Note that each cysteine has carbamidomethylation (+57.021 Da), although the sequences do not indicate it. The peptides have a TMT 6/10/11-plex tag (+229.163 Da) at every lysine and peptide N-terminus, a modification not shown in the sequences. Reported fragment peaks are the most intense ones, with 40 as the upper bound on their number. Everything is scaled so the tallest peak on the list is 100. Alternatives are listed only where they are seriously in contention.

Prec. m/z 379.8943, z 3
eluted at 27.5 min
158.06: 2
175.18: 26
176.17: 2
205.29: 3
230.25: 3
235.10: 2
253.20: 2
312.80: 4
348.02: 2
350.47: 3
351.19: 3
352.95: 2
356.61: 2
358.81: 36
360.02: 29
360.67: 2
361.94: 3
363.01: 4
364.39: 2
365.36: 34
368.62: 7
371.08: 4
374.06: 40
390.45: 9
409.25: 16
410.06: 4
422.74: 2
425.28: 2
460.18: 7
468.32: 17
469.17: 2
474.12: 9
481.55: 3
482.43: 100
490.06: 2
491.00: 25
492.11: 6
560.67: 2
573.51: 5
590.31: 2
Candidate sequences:
* ETLRPHR - probable, 85%
Chemical formula: C46[13C]4H85N16[15N]O13
Share of listed intensity explained: 56%
Bonds covered: 5 of 6
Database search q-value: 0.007
Source protein: ATP-binding cassette sub-family A member 1 (PAPYR_655, A0ABQ8UU58)
Position in protein: 901-907
Taxon: Paratrimastix pyriformis
Residues whose order the peaks leave open: P5-H6
Peak assignments:
482.43,b6 2+
374.06,precursor-H2O 3+
365.36,b4 2+
175.18,y1
409.25,y3
390.45,y6 2+
460.18,b2
573.51,b3
410.06,y3 M+1

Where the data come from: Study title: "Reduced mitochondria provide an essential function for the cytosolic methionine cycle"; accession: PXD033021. Sample origin: Paratrimastix pyriformis. Experimental condition: material: cells; tmt channels: differential centrifugation subcellular fractions (LOPIT). The proteins had been digested by trypsin. Run on Orbitrap Fusion, fragmented with CID. MS2 resolution: low (0.5 m/z tolerance).